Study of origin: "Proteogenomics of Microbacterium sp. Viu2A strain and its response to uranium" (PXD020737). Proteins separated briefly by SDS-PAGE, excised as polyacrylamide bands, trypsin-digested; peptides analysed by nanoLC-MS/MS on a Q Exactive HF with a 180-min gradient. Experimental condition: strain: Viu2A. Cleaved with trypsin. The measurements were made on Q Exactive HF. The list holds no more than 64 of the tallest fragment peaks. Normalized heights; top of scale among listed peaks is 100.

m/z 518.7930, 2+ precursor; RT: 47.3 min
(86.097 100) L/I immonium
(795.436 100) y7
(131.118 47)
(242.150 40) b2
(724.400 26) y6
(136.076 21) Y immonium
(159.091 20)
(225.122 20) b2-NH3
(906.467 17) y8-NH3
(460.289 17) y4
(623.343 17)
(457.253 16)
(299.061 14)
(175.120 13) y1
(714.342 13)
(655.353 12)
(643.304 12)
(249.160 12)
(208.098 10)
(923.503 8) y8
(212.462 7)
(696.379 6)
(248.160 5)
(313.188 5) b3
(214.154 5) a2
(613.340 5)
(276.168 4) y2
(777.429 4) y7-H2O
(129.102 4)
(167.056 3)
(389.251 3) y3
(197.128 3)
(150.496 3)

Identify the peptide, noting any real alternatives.
1. LQATYALTR: secure, 99%
Apparently also in the isolation window: LREEDAWPTPAGGR (3+, m/z 518.93): y5 457.253, b5 643.304, y7 655.353, b6 714.342